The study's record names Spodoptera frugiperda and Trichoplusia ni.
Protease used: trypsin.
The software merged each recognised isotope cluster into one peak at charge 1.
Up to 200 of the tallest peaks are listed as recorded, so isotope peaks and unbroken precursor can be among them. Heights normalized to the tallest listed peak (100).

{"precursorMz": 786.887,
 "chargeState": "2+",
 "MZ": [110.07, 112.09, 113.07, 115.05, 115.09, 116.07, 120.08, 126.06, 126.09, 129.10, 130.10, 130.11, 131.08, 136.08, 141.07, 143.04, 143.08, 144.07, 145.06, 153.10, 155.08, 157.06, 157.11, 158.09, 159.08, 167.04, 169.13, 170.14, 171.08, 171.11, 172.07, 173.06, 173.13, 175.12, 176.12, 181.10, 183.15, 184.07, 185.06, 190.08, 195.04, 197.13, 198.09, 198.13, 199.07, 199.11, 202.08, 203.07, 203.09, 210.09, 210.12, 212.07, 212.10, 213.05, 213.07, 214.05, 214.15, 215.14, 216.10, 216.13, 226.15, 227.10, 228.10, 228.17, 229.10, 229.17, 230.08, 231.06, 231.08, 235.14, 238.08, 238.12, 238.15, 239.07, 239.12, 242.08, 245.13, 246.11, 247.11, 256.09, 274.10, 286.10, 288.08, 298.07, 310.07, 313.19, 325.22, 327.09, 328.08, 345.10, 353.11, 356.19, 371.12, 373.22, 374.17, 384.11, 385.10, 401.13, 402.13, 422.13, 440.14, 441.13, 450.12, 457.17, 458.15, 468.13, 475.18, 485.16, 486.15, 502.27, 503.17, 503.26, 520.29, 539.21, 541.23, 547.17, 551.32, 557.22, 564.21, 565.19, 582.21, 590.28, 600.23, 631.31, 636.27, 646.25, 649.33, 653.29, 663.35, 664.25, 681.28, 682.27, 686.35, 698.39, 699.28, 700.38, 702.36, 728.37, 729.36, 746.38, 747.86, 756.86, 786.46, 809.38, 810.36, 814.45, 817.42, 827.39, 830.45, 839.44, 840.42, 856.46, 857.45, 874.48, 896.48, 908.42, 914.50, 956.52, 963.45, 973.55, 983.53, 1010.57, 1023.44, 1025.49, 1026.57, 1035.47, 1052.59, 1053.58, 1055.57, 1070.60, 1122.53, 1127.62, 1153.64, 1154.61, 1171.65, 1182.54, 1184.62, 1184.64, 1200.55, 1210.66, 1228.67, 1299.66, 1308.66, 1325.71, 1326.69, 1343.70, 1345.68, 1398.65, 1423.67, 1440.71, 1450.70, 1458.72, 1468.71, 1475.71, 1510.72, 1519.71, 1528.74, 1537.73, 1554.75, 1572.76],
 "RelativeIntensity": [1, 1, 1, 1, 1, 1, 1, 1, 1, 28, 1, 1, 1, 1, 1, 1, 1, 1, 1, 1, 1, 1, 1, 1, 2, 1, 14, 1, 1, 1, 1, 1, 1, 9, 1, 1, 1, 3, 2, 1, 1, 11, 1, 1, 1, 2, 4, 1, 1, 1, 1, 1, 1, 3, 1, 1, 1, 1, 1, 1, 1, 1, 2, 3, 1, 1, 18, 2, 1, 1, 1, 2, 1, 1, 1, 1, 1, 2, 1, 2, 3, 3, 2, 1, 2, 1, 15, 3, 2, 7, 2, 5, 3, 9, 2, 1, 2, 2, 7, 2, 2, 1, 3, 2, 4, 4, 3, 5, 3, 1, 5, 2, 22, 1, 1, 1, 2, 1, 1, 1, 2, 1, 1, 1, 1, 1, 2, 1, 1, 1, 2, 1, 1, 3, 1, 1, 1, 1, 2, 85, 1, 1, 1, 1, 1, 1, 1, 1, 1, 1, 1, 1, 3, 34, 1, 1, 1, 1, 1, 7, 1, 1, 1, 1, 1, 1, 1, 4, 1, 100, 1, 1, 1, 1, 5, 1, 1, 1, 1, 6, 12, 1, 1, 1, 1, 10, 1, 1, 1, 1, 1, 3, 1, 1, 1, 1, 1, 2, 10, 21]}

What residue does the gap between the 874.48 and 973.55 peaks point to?
The two peaks differ by 99.07; this matches valine (V), residue mass 99.07.

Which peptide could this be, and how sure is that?
NDDGTPVKPEFPTR
Confidence: 99%
Runners-up: none in contention

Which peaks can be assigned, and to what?
y1 +R (175.12) | y3 +PT (373.22) | y4 +F (520.29) | y5 +E (649.33) | y6 +P (746.38) | y7 +K (874.48) | y8 +V (973.55) | y9 +P (1070.60) | y10 +T (1171.65) | y11 +G (1228.67) | y12 +D (1343.70) | y13 +D (1458.72) | b2 +ND (230.08) | b3 +D (345.10) | b4 +G (402.13) | b5 +T (503.17) | b6 +P (600.23) | b8 +VK (827.39) | b11 +PEF (1200.55) | b13 +PT (1398.65) | y1-H2O (157.11) | y1-NH3 (158.09) | y3-NH3 (356.19) | y4-NH3 (503.26) | y5-H2O (631.31) | y6-H2O (728.37) | y6-NH3 (729.36) | y7-H2O (856.46) | y7-NH3 (857.45) | y8-NH3 (956.52) | y9-H2O (1052.59) | y9-NH3 (1053.58) | y10-H2O (1153.64) | y10-NH3 (1154.61) | y11-H2O (1210.66) | y13-H2O (1440.71) | b2-H2O (212.07) | b2-NH3 (213.05) | b3-H2O (327.09) | b3-NH3 (328.08) | b4-H2O (384.11) | b4-NH3 (385.10) | b5-H2O (485.16) | b5-NH3 (486.15) | b6-H2O (582.21) | b7-H2O (681.28) | b7-NH3 (682.27) | b8-H2O (809.38) | b8-NH3 (810.36) | b10-H2O (1035.47) | b11-H2O (1182.54) | a2 (202.08) | a5 (475.18) | p (1572.76) | internal GT-CO (131.08) | internal GT-H2O (141.07) | internal DG-CO (145.06) | internal GT (159.08) | internal PV-CO (169.13) | internal TP-CO (171.11) | internal DG (173.06) | internal TP-H2O (181.10) | internal PV (197.13) | internal TP (199.11) | internal DD-CO (203.07) | internal KP (226.15) | internal PE (227.10) | internal VK (228.17) | internal DD (231.06) | internal FP (245.13) | internal DGT-H2O (256.09) | internal DGT (274.10) | internal DDG (288.08) | internal PVK (325.22) | internal PEF (374.17) | internal KPEF (502.27) | internal PVKPE (551.32) | internal PVKPEF (698.39) | imm. R-NH3 (112.09) | imm. F (120.08) | internal PV-CO isotope (170.14) | y1 isotope (176.12) | internal PV isotope (198.13) | a2 isotope (203.09) | b2-H2O isotope (213.07) | b2-NH3 isotope (214.05) | internal VK isotope (229.17) | b2 isotope (231.08)

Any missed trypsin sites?
No missed cleavages.

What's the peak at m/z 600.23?
Ion: b6. m/z: 600.23. Corresponds to the first 6 residues (NDDGTP), charge 1+.

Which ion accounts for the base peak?
That's y9 at m/z 1070.60, in other words the last 9 residues (PVKPEFPTR), charge 1+.

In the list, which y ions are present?
y1, y3, y4, y5, y6, y7, y8, y9, y10, y11, y12 and y13.